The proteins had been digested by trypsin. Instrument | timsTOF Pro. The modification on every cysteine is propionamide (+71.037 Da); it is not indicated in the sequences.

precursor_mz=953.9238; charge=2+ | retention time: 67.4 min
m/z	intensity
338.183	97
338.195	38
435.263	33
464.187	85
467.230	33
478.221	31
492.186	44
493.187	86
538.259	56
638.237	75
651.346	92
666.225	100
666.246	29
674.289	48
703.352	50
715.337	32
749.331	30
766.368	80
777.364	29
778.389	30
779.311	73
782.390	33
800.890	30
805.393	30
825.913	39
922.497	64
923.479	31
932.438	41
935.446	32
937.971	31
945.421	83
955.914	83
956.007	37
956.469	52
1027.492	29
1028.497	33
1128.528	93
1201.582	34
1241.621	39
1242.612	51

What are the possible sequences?
(pyro)-QNEHCLTNFDLAEYR (prob. 0.99)

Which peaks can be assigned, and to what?
| m/z | ion |
|---|---|
| 338.183 | y2+ |
| 467.230 | y3+ |
| 538.259 | y4+ |
| 651.346 | y5+ |
| 766.368 | y6+ |
| 1027.492 | y8+ |
| 1128.528 | y9+ |
| 1241.621 | y10+ |
| 492.186 | b4+ |
| 666.225 | b5+ |
| 779.311 | b6+ |
| 464.187 | a4+ |
| 638.237 | a5+ |
| 945.421 | precursor-NH3++ |
| 1028.497 | y8+ M+1 |

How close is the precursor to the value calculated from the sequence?
The error is +0.8 ppm relative to the theoretical m/z of 953.9231.